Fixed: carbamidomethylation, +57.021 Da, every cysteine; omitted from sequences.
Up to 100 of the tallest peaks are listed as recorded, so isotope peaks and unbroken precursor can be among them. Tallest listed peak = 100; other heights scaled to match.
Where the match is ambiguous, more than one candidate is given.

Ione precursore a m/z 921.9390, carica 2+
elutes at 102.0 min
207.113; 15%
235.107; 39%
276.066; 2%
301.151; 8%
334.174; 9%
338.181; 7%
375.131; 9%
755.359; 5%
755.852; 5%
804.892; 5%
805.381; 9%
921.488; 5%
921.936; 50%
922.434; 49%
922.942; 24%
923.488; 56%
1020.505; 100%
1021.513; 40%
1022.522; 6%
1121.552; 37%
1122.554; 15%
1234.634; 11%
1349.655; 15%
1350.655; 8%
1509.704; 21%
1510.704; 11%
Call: AYVCDLTPEQAKEYR
Est. probability: 99%
Could also be: nothing close
PTMs: only the fixed ones
Formula: C80H123N21O27S
Explained intensity: 85%
Cleavages seen: 7 of 14
Source protein: Glutamine--tRNA ligase (glnS, Q88IU5)
Position in protein: 133-147
Observed mass: 1841.863 Da
Residues the ladder does not order: A1-Y2, P8-E13, Y14-R15
Interpreted peaks:
ion	m/z
a2	207.11
b2	235.11
CD internal	276.07
b3	334.17
y2	338.18
VCD internal	375.13
y12++	755.36
y13++	804.89
parent++	921.94
parent++ M+1	922.43
parent++ M+2	922.94
y8	1020.51
y8 M+1	1021.51
y8 M+2	1022.52
y9	1121.55
y9 M+1	1122.55
y10	1234.63
y11	1349.66
y11 M+1	1350.66
y12	1509.70
y12 M+1	1510.70

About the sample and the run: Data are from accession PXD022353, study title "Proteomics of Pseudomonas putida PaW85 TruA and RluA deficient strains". The sample material stems from Pseudomonas putida KT2440. Conditions of this sample: strain: PaW85 (KT2440 isogenic); material: whole cells; genotype: truA deletion; medium: M9 glucose + casamino acids; time: mid-log phase. The proteins were cleaved with trypsin. Instrument for these spectra: LTQ Orbitrap XL.